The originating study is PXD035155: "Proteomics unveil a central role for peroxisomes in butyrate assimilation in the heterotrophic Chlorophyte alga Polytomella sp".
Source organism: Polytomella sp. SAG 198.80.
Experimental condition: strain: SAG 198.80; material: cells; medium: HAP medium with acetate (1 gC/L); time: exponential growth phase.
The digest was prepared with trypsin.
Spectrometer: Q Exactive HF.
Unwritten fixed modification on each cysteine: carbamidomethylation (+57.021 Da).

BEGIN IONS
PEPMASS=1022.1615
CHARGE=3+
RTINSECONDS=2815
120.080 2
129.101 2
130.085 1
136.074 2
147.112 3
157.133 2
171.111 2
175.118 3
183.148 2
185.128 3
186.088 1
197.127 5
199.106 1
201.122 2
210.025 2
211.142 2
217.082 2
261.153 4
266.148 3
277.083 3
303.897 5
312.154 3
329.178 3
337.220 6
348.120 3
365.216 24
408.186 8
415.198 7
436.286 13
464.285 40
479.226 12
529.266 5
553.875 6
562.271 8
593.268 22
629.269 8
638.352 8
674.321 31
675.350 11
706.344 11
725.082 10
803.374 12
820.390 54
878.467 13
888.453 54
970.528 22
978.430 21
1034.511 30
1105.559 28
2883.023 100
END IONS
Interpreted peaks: {"y1": 147.11, "y2": 261.15, "y4": 479.23, "y5": 593.27, "y6": 706.34, "y7": 820.39, "y9": 1034.51, "y10": 1105.56, "b2": 197.13, "b4": 365.22, "b5": 464.29, "b9": 878.47, "y1-H2O": 129.10, "y1-NH3": 130.09, "y7-NH3": 803.37, "a4": 337.22, "a5": 436.29, "AV internal": 171.11, "GQ internal": 186.09, "LS internal": 201.12, "SE internal": 217.08, "PPA internal": 266.15, "EM[+15.9949] internal": 277.08, "TLN internal": 329.18, "M[+15.9949]EA internal": 348.12, "PGIM[+15.9949] internal": 415.20, "PGIM[+15.9949]FL internal": 675.35, "immonium F": 120.08}
Best match: VPPAVPGIM[+15.9949]FLSGGQSEM[+15.9949]EATLNLNSMNK (prob. 0.90)
Elemental formula: C131H214N34O44S3
Calculated monoisotopic mass: 3063.4715 Da
Error: -2.9 ppm
Matched intensity: 51%
Source protein: Fructose-bisphosphate aldolase (PPAR00522_LOCUS4779, A0A7S0USX9)
Position in protein: 120-148
Measured neutral mass: 3063.463 Da